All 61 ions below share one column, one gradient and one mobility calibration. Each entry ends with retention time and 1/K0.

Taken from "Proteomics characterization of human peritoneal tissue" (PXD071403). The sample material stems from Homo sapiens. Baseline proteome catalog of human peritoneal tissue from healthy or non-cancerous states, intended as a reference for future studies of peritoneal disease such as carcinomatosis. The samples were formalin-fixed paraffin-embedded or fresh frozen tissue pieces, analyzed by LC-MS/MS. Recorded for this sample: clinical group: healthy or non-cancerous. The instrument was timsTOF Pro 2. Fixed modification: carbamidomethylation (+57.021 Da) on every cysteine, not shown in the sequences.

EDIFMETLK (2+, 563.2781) RT 57.1 min; 1/K0 = 0.872
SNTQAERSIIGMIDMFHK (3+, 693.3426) RT 69.3 min; 1/K0 = 0.941
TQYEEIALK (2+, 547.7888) RT 29.5 min; 1/K0 = 0.875
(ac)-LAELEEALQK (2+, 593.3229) RT 83.2 min; 1/K0 = 0.913
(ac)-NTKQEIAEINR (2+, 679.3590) RT 28.5 min; 1/K0 = 0.968
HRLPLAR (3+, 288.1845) RT 5.5 min; 1/K0 = 0.676
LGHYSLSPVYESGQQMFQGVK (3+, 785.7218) RT 58.1 min; 1/K0 = 0.927
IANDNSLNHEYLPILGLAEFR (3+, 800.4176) RT 76.5 min; 1/K0 = 0.939
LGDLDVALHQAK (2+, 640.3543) RT 31.7 min; 1/K0 = 0.992
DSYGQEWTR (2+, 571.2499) RT 25.6 min; 1/K0 = 0.893
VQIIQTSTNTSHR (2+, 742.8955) RT 12.5 min; 1/K0 = 1.061
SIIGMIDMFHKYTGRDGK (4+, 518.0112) RT 65.0 min; 1/K0 = 0.787
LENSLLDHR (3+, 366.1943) RT 19.5 min; 1/K0 = 0.696
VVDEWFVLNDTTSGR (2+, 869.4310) RT 66.2 min; 1/K0 = 1.065
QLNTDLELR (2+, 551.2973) RT 34.8 min; 1/K0 = 0.925
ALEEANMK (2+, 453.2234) RT 9.8 min; 1/K0 = 0.787
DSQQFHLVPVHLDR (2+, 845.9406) RT 42.7 min; 1/K0 = 1.087
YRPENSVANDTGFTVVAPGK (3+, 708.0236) RT 36.0 min; 1/K0 = 0.873
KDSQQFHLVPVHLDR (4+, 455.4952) RT 32.0 min; 1/K0 = 0.806
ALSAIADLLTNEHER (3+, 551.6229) RT 61.2 min; 1/K0 = 0.808
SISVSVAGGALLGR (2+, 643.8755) RT 53.0 min; 1/K0 = 0.961
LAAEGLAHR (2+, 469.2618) RT 9.5 min; 1/K0 = 0.843
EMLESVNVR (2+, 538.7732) RT 28.7 min; 1/K0 = 0.879
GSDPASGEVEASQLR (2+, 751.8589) RT 22.7 min; 1/K0 = 0.991
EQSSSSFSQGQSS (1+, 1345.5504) RT 9.6 min; 1/K0 = 1.491
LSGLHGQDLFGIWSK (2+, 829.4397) RT 64.4 min; 1/K0 = 1.081
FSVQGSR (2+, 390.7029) RT 10.0 min; 1/K0 = 0.750
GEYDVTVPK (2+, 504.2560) RT 24.9 min; 1/K0 = 0.850
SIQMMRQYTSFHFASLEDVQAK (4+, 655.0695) RT 60.5 min; 1/K0 = 0.884
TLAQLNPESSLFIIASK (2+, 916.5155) RT 73.0 min; 1/K0 = 1.153
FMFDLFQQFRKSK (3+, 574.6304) RT 67.9 min; 1/K0 = 0.822
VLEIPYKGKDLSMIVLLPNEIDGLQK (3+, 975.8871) RT 74.0 min; 1/K0 = 1.079
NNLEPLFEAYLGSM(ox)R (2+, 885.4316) RT 72.5 min; 1/K0 = 1.089
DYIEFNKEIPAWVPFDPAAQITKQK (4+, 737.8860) RT 73.0 min; 1/K0 = 0.999
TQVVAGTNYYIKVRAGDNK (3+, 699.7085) RT 25.8 min; 1/K0 = 0.967
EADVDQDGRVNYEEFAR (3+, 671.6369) RT 35.3 min; 1/K0 = 0.900
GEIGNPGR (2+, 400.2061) RT 5.5 min; 1/K0 = 0.773
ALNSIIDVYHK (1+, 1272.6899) RT 40.3 min; 1/K0 = 1.545
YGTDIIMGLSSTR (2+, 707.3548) RT 56.5 min; 1/K0 = 0.986
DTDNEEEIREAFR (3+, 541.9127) RT 36.8 min; 1/K0 = 0.827
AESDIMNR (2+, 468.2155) RT 11.6 min; 1/K0 = 0.797
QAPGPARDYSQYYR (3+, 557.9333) RT 23.4 min; 1/K0 = 0.821
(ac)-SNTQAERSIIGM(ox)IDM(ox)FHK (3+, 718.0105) RT 61.5 min; 1/K0 = 0.931
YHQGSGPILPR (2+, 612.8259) RT 14.3 min; 1/K0 = 0.927
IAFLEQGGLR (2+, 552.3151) RT 48.9 min; 1/K0 = 0.879
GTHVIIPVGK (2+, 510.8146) RT 17.6 min; 1/K0 = 0.888
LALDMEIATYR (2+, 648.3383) RT 59.5 min; 1/K0 = 0.951
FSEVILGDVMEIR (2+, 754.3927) RT 72.3 min; 1/K0 = 1.063
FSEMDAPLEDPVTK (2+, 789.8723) RT 45.8 min; 1/K0 = 1.048
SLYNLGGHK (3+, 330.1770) RT 16.3 min; 1/K0 = 0.671
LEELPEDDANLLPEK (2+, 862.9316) RT 51.7 min; 1/K0 = 1.097
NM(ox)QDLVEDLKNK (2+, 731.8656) RT 28.3 min; 1/K0 = 1.053
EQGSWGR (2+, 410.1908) RT 7.0 min; 1/K0 = 0.769
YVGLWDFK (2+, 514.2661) RT 64.5 min; 1/K0 = 0.828
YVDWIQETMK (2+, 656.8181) RT 58.7 min; 1/K0 = 0.961
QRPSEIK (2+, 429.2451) RT 3.2 min; 1/K0 = 0.801
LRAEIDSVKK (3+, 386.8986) RT 7.4 min; 1/K0 = 0.715
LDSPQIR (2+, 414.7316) RT 11.8 min; 1/K0 = 0.752
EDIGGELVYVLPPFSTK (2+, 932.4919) RT 76.9 min; 1/K0 = 1.126
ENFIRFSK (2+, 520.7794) RT 27.8 min; 1/K0 = 0.859
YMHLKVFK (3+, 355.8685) RT 22.1 min; 1/K0 = 0.715